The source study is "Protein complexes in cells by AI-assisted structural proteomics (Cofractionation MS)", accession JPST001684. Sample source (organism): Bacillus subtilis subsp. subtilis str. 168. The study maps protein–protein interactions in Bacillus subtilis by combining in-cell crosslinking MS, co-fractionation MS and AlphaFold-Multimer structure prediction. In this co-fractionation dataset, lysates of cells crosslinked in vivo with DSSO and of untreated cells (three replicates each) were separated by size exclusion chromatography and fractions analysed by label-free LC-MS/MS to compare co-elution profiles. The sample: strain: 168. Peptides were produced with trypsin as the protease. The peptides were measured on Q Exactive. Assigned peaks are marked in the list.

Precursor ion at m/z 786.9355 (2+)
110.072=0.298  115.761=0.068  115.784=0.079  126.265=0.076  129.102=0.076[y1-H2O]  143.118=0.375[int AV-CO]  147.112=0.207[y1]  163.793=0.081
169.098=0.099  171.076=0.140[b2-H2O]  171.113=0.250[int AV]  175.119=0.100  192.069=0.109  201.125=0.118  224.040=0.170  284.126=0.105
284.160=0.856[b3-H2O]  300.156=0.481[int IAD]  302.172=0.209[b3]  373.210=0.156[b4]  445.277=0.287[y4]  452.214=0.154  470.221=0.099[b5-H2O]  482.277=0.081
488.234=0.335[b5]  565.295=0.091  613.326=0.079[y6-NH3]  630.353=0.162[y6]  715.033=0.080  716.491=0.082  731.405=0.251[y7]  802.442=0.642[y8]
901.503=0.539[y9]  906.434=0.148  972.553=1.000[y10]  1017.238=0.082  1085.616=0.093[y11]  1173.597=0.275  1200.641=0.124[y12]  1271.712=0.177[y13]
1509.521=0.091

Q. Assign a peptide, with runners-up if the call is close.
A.
* STIADIAVATNAGQIK, probability 99%

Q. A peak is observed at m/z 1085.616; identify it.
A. m/z: 1085.616 | Ion: y11 | Description: the last 11 residues (IAVATNAGQIK), charge 1+

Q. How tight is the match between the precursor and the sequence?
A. The error is +2.9 ppm relative to the theoretical m/z of 786.9332.

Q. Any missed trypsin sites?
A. Zero.